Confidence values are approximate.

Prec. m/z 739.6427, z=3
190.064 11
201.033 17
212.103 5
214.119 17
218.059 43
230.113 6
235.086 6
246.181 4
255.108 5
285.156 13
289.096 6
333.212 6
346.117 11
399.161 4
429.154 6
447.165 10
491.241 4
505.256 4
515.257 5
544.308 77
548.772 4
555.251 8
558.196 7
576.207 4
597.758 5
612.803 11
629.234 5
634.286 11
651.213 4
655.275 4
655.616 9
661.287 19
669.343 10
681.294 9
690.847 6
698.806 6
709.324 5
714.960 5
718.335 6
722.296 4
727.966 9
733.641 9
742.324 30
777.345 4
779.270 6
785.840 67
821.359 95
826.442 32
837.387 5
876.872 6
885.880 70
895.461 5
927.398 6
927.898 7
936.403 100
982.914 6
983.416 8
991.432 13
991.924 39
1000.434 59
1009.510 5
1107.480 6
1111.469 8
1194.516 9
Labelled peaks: y4 at 491.241, y9 at 1111.469, y10(2+) at 634.286, y11(2+) at 698.806, y12(2+) at 742.324, y13(2+) at 785.840, y14(2+) at 821.359, y15(2+) at 885.880, y16(2+) at 936.403, y17(2+) at 1000.434, b2 at 218.059, b3 at 346.117, b4 at 447.165, b5 at 576.207, y15-H2O(2+) at 876.872, y16-H2O(2+) at 927.398, y16-NH3(2+) at 927.898, y17-H2O(2+) at 991.432, y17-NH3(2+) at 991.924, b4-H2O at 429.154, b5-H2O at 558.196, b6-H2O at 629.234, a2 at 190.064, parent-H2O(3+) at 733.641, int. QT-H2O at 212.103, int. QT at 230.113, int. C(+57.02)Q at 289.096
Sequences that fit:
#1 GC(+57.02)QTEASSERPFSC(+57.02)EVC(+57.02)GR 99%
Precursor error: +0.8 ppm
Intensity explained: 64%
Bond coverage: 10 of 18
Species: Homo sapiens
Precursor neutral mass: 2215.906 Da
Residues the ladder does not order: G1-C2, P11-E15, V16-R19

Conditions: The sample was sourced from Homo sapiens. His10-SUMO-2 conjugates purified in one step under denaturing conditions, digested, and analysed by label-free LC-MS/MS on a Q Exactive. Conditions of this sample: strain: U2OS; treatment: hydroxyurea; time: 24 h; extract: His10-SUMO-2 conjugate purification (denaturing). Proteins were cut into peptides with trypsin. How were the ions fragmented? By HCD.